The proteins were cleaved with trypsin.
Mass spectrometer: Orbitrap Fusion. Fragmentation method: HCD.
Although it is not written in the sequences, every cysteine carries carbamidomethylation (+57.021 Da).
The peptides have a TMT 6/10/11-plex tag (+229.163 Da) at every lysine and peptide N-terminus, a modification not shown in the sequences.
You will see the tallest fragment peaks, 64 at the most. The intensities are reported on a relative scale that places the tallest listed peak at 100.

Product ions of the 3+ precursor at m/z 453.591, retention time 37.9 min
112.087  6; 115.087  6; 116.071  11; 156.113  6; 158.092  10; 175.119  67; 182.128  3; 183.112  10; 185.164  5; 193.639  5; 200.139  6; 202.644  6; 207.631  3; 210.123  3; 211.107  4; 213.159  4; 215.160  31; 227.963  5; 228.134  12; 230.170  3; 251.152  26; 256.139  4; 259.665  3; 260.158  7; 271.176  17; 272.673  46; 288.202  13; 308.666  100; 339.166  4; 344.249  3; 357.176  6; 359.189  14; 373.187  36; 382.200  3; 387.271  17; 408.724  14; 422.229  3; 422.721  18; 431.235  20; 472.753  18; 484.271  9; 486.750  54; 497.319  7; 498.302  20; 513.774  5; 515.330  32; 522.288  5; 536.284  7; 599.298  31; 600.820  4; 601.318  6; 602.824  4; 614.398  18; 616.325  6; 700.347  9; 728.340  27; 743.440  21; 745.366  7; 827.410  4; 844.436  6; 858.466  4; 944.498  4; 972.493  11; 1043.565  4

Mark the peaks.
y1 +R	175.119
y2 +I	288.202
y3 +V	387.271
y4 +Q	515.330
y5 +V	614.398
y6 +E	743.440
y7 +D	858.466
b1++ +R	193.639
b2++ +D	251.152
b3 +D	616.325
b3++	308.666
b4 +E	745.366
b4++	373.187
b5 +V	844.436
b5++	422.721
b6 +Q	972.493
b6++	486.750
b7++ +V	536.284
y1-NH3	158.092
y2-NH3	271.176
y4-H2O	497.319
y4-NH3	498.302
b2-NH3	484.271
b3-NH3	599.298
b4-NH3	728.340
b5-NH3	827.410
a6	944.498
VI-CO internal	185.164
VQ-CO internal	200.139
VI internal	213.159
VQ internal	228.134
EVQ-H2O internal	339.166
EVQ internal	357.176
Imm-R-NH3	112.087
cleaved tag	230.170

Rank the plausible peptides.
RDDEVQVIR (prob. 0.99)

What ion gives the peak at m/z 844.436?
Ion: b5. m/z: 844.436. Corresponds to the first 5 residues (RDDEV), charge 1+.

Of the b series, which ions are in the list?
b1, b2, b3, b4, b5, b6 and b7.